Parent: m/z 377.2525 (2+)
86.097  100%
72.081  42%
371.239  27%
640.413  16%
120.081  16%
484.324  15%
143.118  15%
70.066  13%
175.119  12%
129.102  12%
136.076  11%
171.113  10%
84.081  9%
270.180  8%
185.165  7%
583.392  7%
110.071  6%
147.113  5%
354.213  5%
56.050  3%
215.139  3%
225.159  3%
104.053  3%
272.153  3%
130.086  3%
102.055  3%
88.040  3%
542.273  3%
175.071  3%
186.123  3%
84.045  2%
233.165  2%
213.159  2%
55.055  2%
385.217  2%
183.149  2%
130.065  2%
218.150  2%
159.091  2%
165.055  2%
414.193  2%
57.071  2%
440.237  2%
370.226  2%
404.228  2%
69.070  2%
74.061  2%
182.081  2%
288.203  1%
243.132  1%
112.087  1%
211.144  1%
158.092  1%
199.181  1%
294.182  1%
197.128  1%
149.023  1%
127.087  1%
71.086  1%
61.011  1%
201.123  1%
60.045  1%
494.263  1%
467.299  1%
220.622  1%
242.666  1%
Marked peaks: 175.119 y1, 371.239 y3, 484.324 y4, 242.666 y4++, 583.392 y5, 640.413 y6, 171.113 b2, 270.180 b3, 158.092 y1-NH3, 354.213 y3-NH3, 467.299 y4-NH3, 143.118 a2, 183.149 internal LP-CO, 185.165 internal VL-CO, 197.128 internal PV, 211.144 internal LP, 213.159 internal VL, 70.066 imm(P), 72.081 imm(V), 86.097 imm(L/I), 112.087 imm(R-NH3)
Rank 1: LGVLPVR (95%)
Molecular formula: C35H64N10O8
Monoisotopic mass: 752.4909 Da
Error: -0.5 ppm
Matched intensity: 68%
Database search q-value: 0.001
Precursor neutral mass: 752.490 Da
Stretches of unproven order: P5-V6

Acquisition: Species in the dataset: Homo sapiens and Mus musculus. Proteolysis: trypsin. Run on Q Exactive.